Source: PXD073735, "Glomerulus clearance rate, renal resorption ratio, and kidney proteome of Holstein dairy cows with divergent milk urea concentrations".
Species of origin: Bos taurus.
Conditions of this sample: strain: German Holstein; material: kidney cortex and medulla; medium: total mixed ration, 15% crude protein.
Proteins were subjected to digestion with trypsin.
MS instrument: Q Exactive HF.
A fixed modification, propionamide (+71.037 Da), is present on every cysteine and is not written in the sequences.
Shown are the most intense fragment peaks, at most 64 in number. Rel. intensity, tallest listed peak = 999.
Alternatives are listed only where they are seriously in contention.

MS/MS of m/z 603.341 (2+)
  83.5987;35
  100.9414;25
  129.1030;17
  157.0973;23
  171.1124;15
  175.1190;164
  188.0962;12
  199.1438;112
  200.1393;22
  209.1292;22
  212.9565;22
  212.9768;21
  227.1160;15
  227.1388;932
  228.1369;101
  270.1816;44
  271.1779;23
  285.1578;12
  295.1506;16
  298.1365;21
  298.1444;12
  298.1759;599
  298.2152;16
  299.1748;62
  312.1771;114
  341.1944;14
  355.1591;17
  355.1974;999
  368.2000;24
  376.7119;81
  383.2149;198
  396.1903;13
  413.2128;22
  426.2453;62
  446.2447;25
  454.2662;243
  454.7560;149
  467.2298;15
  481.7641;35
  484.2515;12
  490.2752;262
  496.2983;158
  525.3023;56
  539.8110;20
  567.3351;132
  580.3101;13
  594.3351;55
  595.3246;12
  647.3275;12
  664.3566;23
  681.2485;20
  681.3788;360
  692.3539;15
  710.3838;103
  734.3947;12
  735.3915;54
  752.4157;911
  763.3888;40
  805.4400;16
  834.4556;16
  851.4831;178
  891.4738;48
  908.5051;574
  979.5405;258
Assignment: (fo)-VVAGVANALAHR - 0.90
Modifications: formylation on the N-terminus
Elemental formula: C52H88N18O15
Calculated monoisotopic mass: 1204.6677 Da
Protein match: Hemoglobin subunit beta (HBB, P02070)
Organism: Bos taurus
Precursor neutral mass: 1204.667 Da
Ions assigned: 129.1030: int GV-CO, 157.0973: int GV, 171.1124: int VA, 175.1190: y1, 199.1438: a2, 209.1292: b2-H2O, 227.1388: b2, 270.1816: a3, 285.1578: int VAN, 295.1506: y2-NH3, 298.1759: b3, 312.1771: y2, 341.1944: y6²⁺, 355.1974: b4, 368.2000: y7-NH3²⁺, 376.7119: y7²⁺, 383.2149: y3, 426.2453: y8²⁺, 446.2447: y9-NH3²⁺, 454.2662: b5, 454.7560: y9²⁺, 481.7641: y10-NH3²⁺, 490.2752: y10²⁺, 496.2983: y4, 525.3023: b6, 539.8110: y11²⁺, 567.3351: y5, 594.3351: parent-H2O²⁺, 664.3566: y6-NH3, 681.3788: y6, 710.3838: b8, 735.3915: y7-NH3, 752.4157: y7, 834.4556: y8-NH3, 851.4831: y8, 891.4738: y9-NH3, 908.5051: y9, 979.5405: y10